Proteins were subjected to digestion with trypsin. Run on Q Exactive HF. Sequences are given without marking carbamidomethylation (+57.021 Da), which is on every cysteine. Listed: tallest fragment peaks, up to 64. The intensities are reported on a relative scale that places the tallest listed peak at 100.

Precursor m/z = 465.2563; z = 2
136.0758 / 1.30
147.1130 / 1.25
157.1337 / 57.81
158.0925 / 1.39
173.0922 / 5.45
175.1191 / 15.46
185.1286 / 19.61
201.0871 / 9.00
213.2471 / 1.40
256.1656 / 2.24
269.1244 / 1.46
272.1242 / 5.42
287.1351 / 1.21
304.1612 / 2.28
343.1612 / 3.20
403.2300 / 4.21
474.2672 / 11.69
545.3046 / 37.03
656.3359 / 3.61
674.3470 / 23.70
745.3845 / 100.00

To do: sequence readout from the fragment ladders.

In neutral form, the 2+ precursor at m/z 465.2563 has a mass of 928.498 Da.

With water plus a proton (19.018) as the starting point, the y ladder from the C-terminus reads:
y1 175.1191: +156.1013 = R
y2 304.1612: +129.0421 = E
y3 403.2300: +99.0688 = V
y4 474.2672: +71.0372 = A
y5 545.3046: +71.0374 = A
y6 674.3470: +129.0424 = E
y7 745.3845: +71.0375 = A
What is left from the last y ion to MH+: 184.12 = tentatively A + L/I, order unknown

b series read N-terminus first; origin at a proton (1.007):
b2 185.1286: +184.1213 = tentatively A + L/I, order unknown
b3 256.1656: +71.0370 = A

That gives <184.1213>AEAAVER; these steps do not settle the rest.

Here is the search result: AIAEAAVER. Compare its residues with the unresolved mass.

184.1213 Da is AI, whose residues add up to 184.121.
The whole peptide comes to 928.498 Da, against 928.498 measured.

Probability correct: 0.99
Peaks accounted for: y7 745.3845, a2 157.1337, y5 545.3046, y6 674.3470, b2 185.1286, y1 175.1191, y4 474.2672, int(AE) 201.0871, int(AE-CO) 173.0922, int(AEA) 272.1242, y3 403.2300, y6-H2O 656.3359, int(AEAA) 343.1612, y2 304.1612, b3 256.1656, y1-NH3 158.0925, y2-NH3 287.1351